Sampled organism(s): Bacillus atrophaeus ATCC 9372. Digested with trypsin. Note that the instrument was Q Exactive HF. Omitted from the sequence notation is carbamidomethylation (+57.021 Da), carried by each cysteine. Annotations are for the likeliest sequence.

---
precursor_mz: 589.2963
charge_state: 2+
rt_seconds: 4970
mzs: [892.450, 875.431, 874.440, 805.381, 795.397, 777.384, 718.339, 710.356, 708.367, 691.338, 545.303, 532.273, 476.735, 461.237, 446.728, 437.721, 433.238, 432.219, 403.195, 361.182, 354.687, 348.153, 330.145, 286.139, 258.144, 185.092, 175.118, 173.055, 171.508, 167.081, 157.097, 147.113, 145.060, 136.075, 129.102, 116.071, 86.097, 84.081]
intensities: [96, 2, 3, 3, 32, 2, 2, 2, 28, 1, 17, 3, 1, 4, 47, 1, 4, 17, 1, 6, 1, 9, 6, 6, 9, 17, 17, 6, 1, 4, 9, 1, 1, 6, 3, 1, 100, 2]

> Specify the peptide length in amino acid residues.
A total of 11 residues.

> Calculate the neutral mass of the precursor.
It is 1176.578 Da, since (m/z − 1.00728) × 2 gives that value.

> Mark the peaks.
- 175.118: y1+
- 361.182: y3+
- 432.219: y4+
- 545.303: y5+
- 708.367: y6+
- 354.687: y6++
- 795.397: y7+
- 892.450: y8+
- 446.728: y8++
- 173.055: b2+
- 286.139: b3+
- 691.338: y6-NH3+
- 777.384: y7-H2O+
- 874.440: y8-H2O+
- 875.431: y8-NH3+
- 437.721: y8-H2O++
- 145.060: a2+
- 258.144: a3+
- 157.097: internal PS-CO
- 167.081: internal PS-H2O
- 185.092: internal PS
- 330.145: internal PSY-H2O
- 348.153: internal PSY
- 461.237: internal IPSY
- 532.273: internal PSYLA
- 86.097: immonium L/I
- 136.075: immonium Y

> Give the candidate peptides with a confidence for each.
* DGIPSYLAADR 99%

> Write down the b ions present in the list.
b2 and b3.

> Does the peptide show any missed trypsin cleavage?
No, none.

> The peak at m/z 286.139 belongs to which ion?
m/z 286.139: b3+, the first 3 residues (DGI), charge 1+.

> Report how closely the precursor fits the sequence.
By calculation the m/z is 589.2960, which means an error of +0.5 ppm.